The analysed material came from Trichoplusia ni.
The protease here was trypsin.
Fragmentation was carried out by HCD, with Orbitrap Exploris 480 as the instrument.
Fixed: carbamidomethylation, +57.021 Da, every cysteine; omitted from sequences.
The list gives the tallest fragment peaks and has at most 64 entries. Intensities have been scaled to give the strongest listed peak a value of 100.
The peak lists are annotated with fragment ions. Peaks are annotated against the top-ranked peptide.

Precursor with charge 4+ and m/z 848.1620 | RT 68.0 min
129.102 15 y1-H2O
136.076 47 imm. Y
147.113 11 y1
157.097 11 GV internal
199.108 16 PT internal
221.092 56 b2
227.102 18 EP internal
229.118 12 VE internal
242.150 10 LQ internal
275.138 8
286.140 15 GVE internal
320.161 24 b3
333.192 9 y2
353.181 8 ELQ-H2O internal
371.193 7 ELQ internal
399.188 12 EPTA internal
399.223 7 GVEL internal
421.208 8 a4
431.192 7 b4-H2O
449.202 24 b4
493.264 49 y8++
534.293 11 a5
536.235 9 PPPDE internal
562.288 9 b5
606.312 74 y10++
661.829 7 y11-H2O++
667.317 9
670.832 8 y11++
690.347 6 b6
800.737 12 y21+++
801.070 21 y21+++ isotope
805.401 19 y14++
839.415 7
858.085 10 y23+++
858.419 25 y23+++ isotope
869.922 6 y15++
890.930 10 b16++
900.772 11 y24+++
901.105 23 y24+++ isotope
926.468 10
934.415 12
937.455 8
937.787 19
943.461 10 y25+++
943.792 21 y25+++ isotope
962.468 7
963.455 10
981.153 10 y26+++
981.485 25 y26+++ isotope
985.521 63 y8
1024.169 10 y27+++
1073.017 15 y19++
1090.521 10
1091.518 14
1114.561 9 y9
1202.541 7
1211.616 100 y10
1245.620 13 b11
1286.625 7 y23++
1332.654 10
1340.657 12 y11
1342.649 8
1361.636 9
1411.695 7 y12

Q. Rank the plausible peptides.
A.
- YGVELQQGDVRPPPDEPTAEPEPAERAQWK [99%]